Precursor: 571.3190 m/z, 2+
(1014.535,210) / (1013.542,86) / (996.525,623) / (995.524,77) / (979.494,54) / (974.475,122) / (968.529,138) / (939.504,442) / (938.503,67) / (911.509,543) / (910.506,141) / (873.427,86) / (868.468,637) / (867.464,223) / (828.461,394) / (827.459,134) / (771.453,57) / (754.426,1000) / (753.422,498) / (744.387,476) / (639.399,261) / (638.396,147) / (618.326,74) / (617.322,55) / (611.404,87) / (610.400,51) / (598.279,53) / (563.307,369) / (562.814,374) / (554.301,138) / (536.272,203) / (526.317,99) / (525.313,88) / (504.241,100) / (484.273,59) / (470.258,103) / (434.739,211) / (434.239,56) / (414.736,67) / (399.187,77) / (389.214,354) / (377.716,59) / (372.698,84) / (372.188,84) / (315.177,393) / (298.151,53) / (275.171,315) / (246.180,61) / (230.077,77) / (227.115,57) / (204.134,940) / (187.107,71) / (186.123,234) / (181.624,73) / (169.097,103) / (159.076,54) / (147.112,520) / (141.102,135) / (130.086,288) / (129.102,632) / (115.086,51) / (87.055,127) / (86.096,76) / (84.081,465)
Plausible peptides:
1. ASRPLLDNAGK 0.99
Modifications: none; Chemical formula: C48H84N16O16; Calculated mass: 1140.6251 Da; Intensity explained: 45%; Bonds covered: 8 of 10; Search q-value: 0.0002; Precursor neutral mass: 1140.623 Da; Residues the ladder does not order: A1-S2, P4-L5
Assigned peaks:
immonium K-NH3: 84.081
immonium L/I: 86.096
immonium N: 87.055
y1-H2O: 129.102
y1-NH3: 130.086
y1: 147.112
b2: 159.076
y2-H2O: 186.123
y2-NH3: 187.107
y2: 204.134
y3: 275.171
b3-NH3: 298.151
b3: 315.177
y4-NH3: 372.188
y4: 389.214
b8^2+: 434.239
y5: 504.241
b5: 525.313
a6: 610.400
y6: 617.322
b6: 638.396
b7: 753.422
y8: 827.459
b8: 867.464
a9: 910.506
b9: 938.503
b10: 995.524

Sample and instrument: Derived from Arabidopsis thaliana. Recorded for this sample: genotype: DCS3 overexpression (HA tag); treatment: immunoprecipitation bait DCS3 (HA tag). For digestion, trypsin was used. Precursors were fragmented using HCD; instrument: Orbitrap Fusion.